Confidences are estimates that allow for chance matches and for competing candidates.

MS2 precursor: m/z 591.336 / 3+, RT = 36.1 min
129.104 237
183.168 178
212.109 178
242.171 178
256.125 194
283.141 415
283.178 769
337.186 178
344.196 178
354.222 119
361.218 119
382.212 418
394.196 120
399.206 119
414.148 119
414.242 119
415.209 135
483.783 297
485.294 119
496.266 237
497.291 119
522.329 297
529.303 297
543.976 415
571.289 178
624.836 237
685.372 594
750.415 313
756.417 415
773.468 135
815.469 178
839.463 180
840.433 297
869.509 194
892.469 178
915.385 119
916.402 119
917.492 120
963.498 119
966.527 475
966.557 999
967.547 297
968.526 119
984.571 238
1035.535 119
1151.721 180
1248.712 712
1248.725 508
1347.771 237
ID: AAPNAVPGKPLAYYALR, very likely
Mods: none; Monoisotopic mass: 1770.9781 Da; Backbone bonds with an ion: 7 of 16; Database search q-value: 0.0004; Measured neutral mass: 1770.986 Da; Order taken from the database: P3-A5, P7-K9, Y13-R17
Assigned peaks: internal-APN at 283.141, internal-PGK at 283.178, internal-PNAV at 382.212, y8++ at 483.783, y15+++ at 543.976, y11++ at 624.836, y5 at 685.372, y6 at 756.417, y15++ at 815.469, y7 at 869.509, y8 at 966.527, y11 at 1248.712, y12 at 1347.771

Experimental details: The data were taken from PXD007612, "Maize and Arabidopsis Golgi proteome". The study covers Arabidopsis thaliana and Zea mays. Sucrose-gradient flotation centrifugation of membranes, optional free-flow electrophoresis fractionation, acetone precipitation, overnight trypsin digestion; nanoLC on C18 ChromXP trap and analytical columns (120 min) coupled to a TripleTOF 5600 plus. Proteins were proteolysed with trypsin. Source instrument: TripleTOF 5600.